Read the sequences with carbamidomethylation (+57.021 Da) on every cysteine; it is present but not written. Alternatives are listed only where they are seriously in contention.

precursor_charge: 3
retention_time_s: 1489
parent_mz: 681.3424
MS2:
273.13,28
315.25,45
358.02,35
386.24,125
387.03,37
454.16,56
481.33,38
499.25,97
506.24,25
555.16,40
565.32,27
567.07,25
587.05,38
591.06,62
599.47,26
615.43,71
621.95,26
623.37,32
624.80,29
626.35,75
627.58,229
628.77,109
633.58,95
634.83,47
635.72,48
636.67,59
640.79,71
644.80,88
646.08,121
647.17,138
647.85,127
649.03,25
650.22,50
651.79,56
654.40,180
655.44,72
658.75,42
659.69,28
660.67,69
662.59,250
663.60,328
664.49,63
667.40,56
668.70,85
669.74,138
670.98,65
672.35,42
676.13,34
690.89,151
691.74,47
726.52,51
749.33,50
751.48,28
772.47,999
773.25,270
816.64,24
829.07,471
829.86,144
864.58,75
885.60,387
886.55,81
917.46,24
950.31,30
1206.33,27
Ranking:
1) GSQLIYSGQSHGHVFEPAK (good)
Mods: none | Molecular formula: C91H136N26O28 | Theoretical neutral mass: 2041.0017 Da | Precursor mass error: +1.8 ppm | Bond coverage: 8 of 18 | Residues the ladder does not order: G1-S2, G8-V14, F15-E16, P17-K19
Fragment annotation:
mz,ion
315.25,y3
647.17,y12++
690.89,y13++
772.47,y14++
829.07,y15++
885.60,y16++
633.58,y17+++
273.13,b3
386.24,b4
499.25,b5
749.33,b7
726.52,b14++
864.58,b16++
672.35,y6-H2O
481.33,b5-H2O
662.59,y18+++ or b6

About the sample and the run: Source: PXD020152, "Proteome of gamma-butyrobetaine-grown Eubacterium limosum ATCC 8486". The sample comes from Eubacterium limosum. The sample: strain: ATCC 8486; genome: CP019962.1; material: cells; treatment: gamma-butyrobetaine as growth substrate; dose: 50 mM; medium: defined anaerobic low salt medium. Cleavage enzyme: trypsin. Note that the instrument was Orbitrap Fusion. Fragment m/z values are accurate only to about 0.5.